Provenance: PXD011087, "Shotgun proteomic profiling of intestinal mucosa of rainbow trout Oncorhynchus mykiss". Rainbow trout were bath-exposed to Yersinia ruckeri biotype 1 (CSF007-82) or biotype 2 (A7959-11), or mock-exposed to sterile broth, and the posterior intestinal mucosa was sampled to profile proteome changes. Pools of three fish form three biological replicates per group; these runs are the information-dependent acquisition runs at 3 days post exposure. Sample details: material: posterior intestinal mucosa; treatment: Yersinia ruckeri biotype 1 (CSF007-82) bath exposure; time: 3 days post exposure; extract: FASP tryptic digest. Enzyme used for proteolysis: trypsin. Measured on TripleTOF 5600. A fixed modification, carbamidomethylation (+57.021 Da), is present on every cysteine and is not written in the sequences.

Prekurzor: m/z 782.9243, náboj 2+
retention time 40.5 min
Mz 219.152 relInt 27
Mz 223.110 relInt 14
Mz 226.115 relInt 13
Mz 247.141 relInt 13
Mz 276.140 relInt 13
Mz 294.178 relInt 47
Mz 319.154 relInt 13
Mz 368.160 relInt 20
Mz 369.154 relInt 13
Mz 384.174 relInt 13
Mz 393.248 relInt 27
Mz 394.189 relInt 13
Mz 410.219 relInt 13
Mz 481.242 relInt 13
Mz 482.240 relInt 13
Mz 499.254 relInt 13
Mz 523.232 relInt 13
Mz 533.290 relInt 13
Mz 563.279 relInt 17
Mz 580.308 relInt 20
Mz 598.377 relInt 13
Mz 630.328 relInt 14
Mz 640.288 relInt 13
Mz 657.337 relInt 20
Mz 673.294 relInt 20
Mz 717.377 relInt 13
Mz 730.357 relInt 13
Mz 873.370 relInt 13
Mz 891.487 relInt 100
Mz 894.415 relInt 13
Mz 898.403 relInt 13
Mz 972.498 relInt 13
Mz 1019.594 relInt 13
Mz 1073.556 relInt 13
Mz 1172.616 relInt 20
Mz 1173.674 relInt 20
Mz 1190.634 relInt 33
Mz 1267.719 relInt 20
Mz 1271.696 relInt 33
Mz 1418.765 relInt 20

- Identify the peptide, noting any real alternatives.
  VFQGNKPSNSIVFK
Reliability: very high, 99%

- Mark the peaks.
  [(294.178, "y2"), (393.248, "y3"), (891.487, "y8"), (1019.594, "y9"), (1190.634, "y11"), (247.141, "b2"), (972.498, "b9"), (1172.616, "b11"), (1271.696, "b12"), (1418.765, "b13"), (657.337, "b6-17"), (219.152, "a2"), (499.254, "PSNSI internal")]

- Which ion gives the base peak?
  The ion y8 gives the peak at m/z 891.487; it corresponds to the last 8 residues (PSNSIVFK), charge 1+.

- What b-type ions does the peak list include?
  b2, b9, b11, b12 and b13.

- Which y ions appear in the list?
  y2, y3, y8, y9 and y11.

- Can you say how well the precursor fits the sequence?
  Computed m/z 782.9277, giving -4.4 ppm error.